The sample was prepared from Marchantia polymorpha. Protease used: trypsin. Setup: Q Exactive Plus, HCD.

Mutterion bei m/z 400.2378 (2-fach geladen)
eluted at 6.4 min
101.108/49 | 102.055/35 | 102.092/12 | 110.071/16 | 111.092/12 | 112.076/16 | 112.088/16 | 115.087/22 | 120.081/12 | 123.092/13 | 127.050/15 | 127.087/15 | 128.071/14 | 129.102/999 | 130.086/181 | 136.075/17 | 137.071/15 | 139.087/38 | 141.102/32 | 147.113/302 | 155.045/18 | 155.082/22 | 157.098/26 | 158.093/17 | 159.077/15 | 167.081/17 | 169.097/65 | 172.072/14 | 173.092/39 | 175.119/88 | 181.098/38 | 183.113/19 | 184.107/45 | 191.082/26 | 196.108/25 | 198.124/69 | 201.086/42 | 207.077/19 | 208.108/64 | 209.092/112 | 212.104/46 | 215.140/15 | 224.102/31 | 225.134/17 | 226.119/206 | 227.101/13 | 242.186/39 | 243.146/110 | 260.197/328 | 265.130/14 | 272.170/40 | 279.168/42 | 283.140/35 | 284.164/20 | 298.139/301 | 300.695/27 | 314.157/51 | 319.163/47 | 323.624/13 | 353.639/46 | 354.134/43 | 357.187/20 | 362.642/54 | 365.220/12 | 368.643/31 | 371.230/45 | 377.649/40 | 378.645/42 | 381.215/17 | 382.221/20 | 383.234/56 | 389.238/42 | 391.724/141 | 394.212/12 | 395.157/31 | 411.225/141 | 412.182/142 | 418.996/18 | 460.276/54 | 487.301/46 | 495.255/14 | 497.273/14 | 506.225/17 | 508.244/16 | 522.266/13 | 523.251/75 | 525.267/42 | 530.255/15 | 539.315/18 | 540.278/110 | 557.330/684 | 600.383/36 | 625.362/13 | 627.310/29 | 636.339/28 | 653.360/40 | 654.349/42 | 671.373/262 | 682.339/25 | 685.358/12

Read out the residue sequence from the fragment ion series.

Precursor m/z 400.2378, charge 2+, neutral mass 798.461 Da.

Starting from water plus a proton (19.018), the y series reads from the C-terminus:
y1 147.113: +128.095 = K
y2 260.197: +113.084 = L/I
y3 389.238: +129.041 = E
y4 460.276: +71.038 = A
y5 557.330: +97.054 = P
y6 671.373: +114.043 = N
Going from the last y ion to the whole peptide (MH+): 128.10 = K

Take a proton (1.007) as the start and read the b series from the N-terminus:
b2 243.146: +242.139 = a gap that may be E + L/I, or K + N (this step gives no order)
b 540.278: +297.132 = an unread stretch
b 653.360: +113.082 = L/I
Gap from the last b ion to MH+ - H2O: 128.10 = K

The peptide assignment is KNPAEIK, for which the calculated mass is 798.460 Da. Telling L from I takes more than these masses.

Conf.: 99%
Ion assignments: 147.113 y1 | 260.197 y2 | 389.238 y3 | 460.276 y4 | 557.330 y5 | 279.168 y5++ | 671.373 y6 | 243.146 b2 | 540.278 b5 | 653.360 b6 | 129.102 y1-H2O | 130.086 y1-NH3 | 242.186 y2-H2O | 371.230 y3-H2O | 539.315 y5-H2O | 654.349 y6-NH3 | 225.134 b2-H2O | 226.119 b2-NH3 | 394.212 b4-NH3 | 522.266 b5-H2O | 523.251 b5-NH3 | 636.339 b6-NH3 | 101.108 a1 | 625.362 a6 | 391.724 precursor-NH3++ | 141.102 PA-CO internal | 169.097 PA internal | 173.092 AE-CO internal | 184.107 NP-CO internal | 201.086 AE internal | 212.104 NP internal | 283.140 NPA internal | 298.139 PAE internal | 411.225 PAEI internal | 412.182 NPAE internal | 102.055 immonium E